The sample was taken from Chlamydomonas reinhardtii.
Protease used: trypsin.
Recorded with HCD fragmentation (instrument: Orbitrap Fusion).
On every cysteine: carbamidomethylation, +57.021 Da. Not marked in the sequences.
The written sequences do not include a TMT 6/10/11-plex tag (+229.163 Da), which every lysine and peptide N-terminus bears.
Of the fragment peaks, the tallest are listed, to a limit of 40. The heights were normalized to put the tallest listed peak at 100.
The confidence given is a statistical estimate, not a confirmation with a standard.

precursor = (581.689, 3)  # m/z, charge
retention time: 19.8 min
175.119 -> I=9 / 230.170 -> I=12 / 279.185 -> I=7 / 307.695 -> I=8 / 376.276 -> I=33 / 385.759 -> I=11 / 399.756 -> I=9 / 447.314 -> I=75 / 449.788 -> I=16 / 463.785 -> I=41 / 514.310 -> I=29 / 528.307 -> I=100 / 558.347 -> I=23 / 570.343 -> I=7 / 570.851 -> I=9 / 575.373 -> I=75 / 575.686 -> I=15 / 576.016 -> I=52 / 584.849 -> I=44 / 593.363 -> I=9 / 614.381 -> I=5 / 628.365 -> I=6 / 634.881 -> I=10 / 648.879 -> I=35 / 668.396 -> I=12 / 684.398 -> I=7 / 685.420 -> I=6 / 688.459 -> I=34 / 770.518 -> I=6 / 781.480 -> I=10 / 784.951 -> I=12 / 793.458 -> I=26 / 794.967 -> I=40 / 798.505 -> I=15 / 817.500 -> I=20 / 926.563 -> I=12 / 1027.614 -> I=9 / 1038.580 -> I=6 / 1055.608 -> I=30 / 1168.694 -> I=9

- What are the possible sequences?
  RVEALQELQAK
Conf.: 99%

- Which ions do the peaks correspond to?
  whole tag 230.170, b3(2+) 307.695, y1 376.276, b5(2+) 399.756, y2 447.314, b6(2+) 463.785, b7(2+) 528.307, y3-NH3 558.347, y3 575.373, p-H2O(3+) 575.686, p-NH3(3+) 576.016, b8(2+) 584.849, b3 614.381, b9(2+) 648.879, b4-NH3 668.396, b10(2+) 684.398, b4 685.420, y4 688.459, b5-NH3 781.480, b5 798.505, y5 817.500, b6 926.563, a7 1027.614, b7-NH3 1038.580, b7 1055.608, b8 1168.694

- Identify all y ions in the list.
  y1, y2, y3, y4 and y5.

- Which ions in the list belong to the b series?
  b3, b4, b5, b6, b7, b8, b9 and b10.

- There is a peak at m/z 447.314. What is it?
  The annotation at m/z 447.314 is y2, which stands for the last 2 residues (AK), charge 1+.